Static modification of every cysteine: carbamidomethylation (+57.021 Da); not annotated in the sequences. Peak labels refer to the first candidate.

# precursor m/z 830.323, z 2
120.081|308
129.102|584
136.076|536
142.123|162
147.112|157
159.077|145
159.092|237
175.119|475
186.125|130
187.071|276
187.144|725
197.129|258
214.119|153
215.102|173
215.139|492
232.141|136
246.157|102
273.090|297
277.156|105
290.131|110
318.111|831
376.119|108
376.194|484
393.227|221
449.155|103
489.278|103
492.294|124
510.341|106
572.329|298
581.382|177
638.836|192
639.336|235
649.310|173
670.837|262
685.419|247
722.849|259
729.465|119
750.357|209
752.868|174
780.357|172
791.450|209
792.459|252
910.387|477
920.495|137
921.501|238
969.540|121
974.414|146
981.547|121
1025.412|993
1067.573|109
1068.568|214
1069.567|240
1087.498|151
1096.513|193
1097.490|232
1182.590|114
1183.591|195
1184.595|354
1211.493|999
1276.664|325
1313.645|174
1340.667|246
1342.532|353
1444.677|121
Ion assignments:
175.119: y1 +R
232.141: y2 +G
376.194: y4 +GS
489.278: y5 +I
649.310: y6 +C
750.357: y7 +T
910.387: y8 +C
1025.412: y9 +D
1211.493: y10 +W
1342.532: y11 +M
187.071: b2 +DA
318.111: b3 +M
449.155: b4 +M
159.077: a2
159.092: immonium W
Rank 1: DAMMWDCTCIGSGR (99%)
PTMs: only the fixed ones
Formula: C65H102N20O23S4
Explained intensity: 36%
Bond coverage: 11 of 13
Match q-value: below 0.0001
Protein match: Fibronectin (fn1b, A0A8C4NUH6)
Location: 114-127
Taxon: Dicentrarchus labrax
Observed mass: 1658.631 Da
Order not fixed by the main ion series: D1-A2, G11-S12

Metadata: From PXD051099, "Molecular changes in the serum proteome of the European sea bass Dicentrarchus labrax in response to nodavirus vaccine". Species: Dicentrarchus labrax. The sample: material: blood serum. Peptides were generated by digestion with trypsin. MS/MS acquired on Orbitrap Exploris 480.